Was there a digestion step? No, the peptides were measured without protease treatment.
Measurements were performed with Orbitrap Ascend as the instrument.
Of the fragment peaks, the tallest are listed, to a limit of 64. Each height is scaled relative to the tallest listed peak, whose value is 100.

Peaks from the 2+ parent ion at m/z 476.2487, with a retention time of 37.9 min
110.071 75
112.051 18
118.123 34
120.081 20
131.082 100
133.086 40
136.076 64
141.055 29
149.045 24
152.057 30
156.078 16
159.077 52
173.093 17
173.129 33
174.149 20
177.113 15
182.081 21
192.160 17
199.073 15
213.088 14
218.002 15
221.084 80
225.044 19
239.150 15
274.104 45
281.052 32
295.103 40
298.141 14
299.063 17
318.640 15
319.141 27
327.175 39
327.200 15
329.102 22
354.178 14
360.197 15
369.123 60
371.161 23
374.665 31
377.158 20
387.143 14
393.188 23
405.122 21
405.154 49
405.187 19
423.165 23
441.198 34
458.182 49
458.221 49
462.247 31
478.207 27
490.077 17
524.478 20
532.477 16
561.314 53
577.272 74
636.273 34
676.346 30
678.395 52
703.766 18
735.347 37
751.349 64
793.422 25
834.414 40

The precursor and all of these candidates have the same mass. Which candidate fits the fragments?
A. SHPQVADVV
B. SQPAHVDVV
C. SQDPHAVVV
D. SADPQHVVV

D = SADPQHVVV. Number of matched b and y ions: 2 for A, 2 for B, 4 for C and 9 for D.

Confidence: 99%
Peak assignments: 131.08 a2; 110.07 imm(H); 561.31 internal PQHVV; 678.40 y6; 159.08 b2; 274.10 b3; 834.41 b8; 735.35 b7; 636.27 b6; 462.25 internal PQHV; 478.21 internal DPQH; 793.42 y7; 371.16 b4; 318.64 b6++